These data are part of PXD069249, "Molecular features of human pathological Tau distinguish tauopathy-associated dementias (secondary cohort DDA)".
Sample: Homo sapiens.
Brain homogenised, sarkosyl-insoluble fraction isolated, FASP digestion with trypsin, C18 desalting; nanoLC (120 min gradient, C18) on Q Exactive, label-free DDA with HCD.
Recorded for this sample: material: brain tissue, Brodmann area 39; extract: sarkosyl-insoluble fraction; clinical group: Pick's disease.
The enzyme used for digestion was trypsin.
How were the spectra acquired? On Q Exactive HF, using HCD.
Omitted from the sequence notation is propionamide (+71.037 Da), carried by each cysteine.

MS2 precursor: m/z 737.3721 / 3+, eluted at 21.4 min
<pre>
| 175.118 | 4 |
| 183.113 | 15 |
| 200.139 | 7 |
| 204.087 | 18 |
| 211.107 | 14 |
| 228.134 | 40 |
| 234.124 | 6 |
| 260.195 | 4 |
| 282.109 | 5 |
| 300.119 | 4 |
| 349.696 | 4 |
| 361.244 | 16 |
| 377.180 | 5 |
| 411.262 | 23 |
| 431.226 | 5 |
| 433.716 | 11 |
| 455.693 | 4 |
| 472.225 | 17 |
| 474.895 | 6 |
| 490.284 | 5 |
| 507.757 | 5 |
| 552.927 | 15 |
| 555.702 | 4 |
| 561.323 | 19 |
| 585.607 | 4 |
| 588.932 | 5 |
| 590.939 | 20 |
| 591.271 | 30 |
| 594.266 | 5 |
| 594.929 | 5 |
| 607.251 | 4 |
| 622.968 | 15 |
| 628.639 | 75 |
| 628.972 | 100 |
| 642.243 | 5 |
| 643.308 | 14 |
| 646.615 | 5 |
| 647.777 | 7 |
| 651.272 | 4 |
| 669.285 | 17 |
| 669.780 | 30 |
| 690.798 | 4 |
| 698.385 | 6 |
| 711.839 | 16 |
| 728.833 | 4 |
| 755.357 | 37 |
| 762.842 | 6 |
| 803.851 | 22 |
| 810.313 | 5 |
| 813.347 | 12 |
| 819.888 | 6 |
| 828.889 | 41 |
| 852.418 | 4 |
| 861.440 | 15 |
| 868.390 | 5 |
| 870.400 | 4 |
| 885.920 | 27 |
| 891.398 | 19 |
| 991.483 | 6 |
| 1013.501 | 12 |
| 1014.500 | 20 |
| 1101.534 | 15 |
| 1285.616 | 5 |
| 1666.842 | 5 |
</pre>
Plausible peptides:
1. VARLNFSHGTHEYHAETIK | high, 99%
Mass error: -3.8 ppm; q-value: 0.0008; Protein match: Pyruvate kinase PKM (PKM, P14618); Position in protein: 71-89; Measured neutral mass: 2209.094 Da; Order not fixed by the main ion series: V1-R3, G9-E12, I18-K19
Annotation:
- 260.20: y2
- 349.70: y6++
- 361.24: y3
- 431.23: y7++
- 490.28: y4
- 561.32: y5
- 628.64: y16+++
- 628.97: y16+++ 13C
- 643.31: y11++
- 698.39: y6
- 711.84: y12++
- 755.36: y13++
- 819.89: y14-H2O++
- 828.89: y14++
- 852.42: b15-NH3++
- 861.44: y7
- 885.92: y15++
- 1285.62: y11